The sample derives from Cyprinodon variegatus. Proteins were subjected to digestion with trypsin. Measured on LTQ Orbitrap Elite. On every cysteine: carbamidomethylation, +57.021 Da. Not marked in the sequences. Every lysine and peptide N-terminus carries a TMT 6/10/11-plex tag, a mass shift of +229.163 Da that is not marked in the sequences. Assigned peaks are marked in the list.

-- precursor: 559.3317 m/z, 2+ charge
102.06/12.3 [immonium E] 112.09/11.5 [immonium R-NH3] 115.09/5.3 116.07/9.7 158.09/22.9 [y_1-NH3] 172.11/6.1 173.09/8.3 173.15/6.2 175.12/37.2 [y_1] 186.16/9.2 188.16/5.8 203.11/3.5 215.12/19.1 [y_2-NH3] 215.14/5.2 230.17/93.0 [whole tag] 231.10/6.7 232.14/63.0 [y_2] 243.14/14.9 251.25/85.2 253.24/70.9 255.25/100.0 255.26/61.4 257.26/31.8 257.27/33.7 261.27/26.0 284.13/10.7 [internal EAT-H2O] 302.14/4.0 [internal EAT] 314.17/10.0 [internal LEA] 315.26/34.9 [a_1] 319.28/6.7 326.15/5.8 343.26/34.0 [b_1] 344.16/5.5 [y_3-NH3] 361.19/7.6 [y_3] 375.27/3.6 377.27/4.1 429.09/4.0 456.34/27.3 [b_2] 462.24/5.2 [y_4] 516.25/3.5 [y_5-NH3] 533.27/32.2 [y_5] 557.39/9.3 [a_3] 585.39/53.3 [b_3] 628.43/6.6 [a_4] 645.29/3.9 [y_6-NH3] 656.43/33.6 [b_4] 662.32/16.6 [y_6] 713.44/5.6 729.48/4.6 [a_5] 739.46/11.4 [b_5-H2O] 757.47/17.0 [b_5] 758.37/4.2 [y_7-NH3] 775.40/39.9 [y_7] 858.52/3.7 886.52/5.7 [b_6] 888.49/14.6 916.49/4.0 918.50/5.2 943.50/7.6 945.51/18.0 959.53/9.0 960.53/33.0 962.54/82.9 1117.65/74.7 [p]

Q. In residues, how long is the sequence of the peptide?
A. 8 residues in total.

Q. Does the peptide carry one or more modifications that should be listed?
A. Nope.

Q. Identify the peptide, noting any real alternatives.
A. ILEATEGR (highly likely, 90%)

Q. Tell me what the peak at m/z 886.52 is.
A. mz=886.52; ion=b_6; description=the first 6 residues (ILEATE), charge 1+

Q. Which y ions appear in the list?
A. y1, y2, y3, y4, y5, y6 and y7.

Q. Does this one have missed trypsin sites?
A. It has none.

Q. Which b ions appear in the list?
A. b1, b2, b3, b4, b5 and b6.